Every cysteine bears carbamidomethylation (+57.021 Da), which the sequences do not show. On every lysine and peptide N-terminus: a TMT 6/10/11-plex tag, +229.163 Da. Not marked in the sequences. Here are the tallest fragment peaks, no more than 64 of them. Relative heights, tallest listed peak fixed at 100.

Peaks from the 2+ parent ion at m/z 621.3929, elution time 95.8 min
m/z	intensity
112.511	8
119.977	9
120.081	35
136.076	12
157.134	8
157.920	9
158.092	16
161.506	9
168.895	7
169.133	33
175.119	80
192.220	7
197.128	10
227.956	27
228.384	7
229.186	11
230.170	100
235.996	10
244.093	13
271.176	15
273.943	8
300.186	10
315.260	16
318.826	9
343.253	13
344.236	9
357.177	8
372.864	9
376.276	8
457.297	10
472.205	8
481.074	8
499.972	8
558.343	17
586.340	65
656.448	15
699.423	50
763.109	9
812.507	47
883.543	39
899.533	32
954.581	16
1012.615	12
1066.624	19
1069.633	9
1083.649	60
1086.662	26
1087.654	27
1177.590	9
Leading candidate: LNELLAALR - 99%
Mass error: +0.5 ppm | Cleavages seen: 8 of 8 | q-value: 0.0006 | Taxon: Drosophila melanogaster | Neutral mass: 1240.771 Da
Labelled peaks: y(1)-NH3 at 158.092, y(1) at 175.119, tag ion at 230.170, internal NE at 244.093, y(2)-NH3 at 271.176, a(1) at 315.260, b(1) at 343.253, internal NEL at 357.177, b(2) at 457.297, a(3) at 558.343, b(3) at 586.340, y(6) at 656.448, b(4) at 699.423, b(5) at 812.507, b(6) at 883.543, y(8) at 899.533, b(7) at 954.581

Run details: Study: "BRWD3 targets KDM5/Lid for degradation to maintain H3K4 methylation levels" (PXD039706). Sample origin: Drosophila melanogaster. Conditions of this sample: material: embryos; time: 18-24 h after egg laying; extract: anti-HA immunoprecipitation; mixed conditions: BRWD3-HA IP and Oregon-R control IP, 3 replicates each. The peptides come from proteins digested with trypsin. Mass spectrometer Orbitrap Fusion, fragmentation HCD.